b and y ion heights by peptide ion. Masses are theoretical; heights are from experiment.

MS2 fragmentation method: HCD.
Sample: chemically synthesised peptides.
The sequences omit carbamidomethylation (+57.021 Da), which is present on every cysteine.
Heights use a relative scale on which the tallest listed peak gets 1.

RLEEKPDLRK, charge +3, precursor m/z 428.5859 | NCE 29
147.113 0.04 y1
208.653 0.02 y3²⁺
270.192 0.12 b2
303.214 0.02 y2
314.692 0.96 y5²⁺
328.690 0.02 b5²⁺
377.216 0.06 b6²⁺
378.740 0.09 y6²⁺
399.235 0.36 b3
416.298 0.49 y3
434.730 0.12 b7²⁺
443.261 0.06 y7²⁺
528.278 0.70 b4
531.325 0.25 y4
564.325 0.03 y9²⁺
569.322 0.03 b9²⁺
628.378 1.00 y5
656.373 0.63 b5
868.452 0.04 b7

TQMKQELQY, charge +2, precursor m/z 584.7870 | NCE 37
182.081 0.58 y1
230.114 1.00 b2
309.157 0.02 b5²⁺
310.140 0.08 y2
361.154 0.18 b3
373.679 0.05 b6²⁺
489.249 0.10 b4
617.308 0.25 b5
746.350 0.53 b6
808.420 0.05 y6
859.434 0.15 b7
939.460 0.05 y7

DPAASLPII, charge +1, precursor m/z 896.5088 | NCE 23
284.124 0.03 b3
342.239 0.47 y3
355.161 0.15 b4
442.193 0.18 b5
455.323 0.12 y4
542.355 0.04 y5
555.277 1.00 b6
613.392 0.03 y6
652.330 0.07 b7
765.414 0.13 b8